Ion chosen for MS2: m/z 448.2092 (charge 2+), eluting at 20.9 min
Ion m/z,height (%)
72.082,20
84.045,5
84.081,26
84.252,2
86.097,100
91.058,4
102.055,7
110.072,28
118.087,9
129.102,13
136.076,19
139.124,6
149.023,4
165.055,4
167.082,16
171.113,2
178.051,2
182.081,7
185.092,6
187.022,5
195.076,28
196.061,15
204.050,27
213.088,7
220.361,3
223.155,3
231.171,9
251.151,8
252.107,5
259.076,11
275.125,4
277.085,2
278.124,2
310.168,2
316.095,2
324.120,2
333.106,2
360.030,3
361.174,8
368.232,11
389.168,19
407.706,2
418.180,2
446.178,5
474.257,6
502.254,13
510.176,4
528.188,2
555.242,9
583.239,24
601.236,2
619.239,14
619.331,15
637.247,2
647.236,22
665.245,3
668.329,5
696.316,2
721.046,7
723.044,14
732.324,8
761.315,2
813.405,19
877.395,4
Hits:
* EM[+15.9949]GGHHIV | high, 98%
Mods: oxidation on M2
Chemical formula: C37H58N12O12S
Monoisotopic mass: 894.4018 Da
Share of listed intensity explained: 44%
Bonds covered: 4 of 7
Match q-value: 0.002
Protein: Hypoxanthine-guanine phosphoribosyltransferase (HPRT1, P00492)
Species: Homo sapiens
Residues the ladder does not order: E1-M2, G3-H5
Identified fragments: [(72.08, "V immonium"), (84.05, "E-H2O immonium"), (86.10, "L/I immonium"), (102.06, "a1"), (110.07, "H immonium"), (118.09, "y1"), (213.09, "b2-CH4SO"), (231.17, "y2"), (252.11, "internal-GGH"), (259.08, "b2-H2O"), (277.09, "b2"), (310.17, "y6²⁺"), (316.10, "b3-H2O"), (324.12, "b6-H2O²⁺"), (368.23, "y3"), (389.17, "internal-GGHH"), (510.18, "b5-H2O"), (528.19, "b5"), (619.33, "y6"), (647.24, "b6-H2O"), (665.25, "b6")]

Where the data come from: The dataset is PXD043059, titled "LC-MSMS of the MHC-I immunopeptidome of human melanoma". The biological material was derived from Homo sapiens. No protease was used to prepare these peptides. Recorded on orbitrap.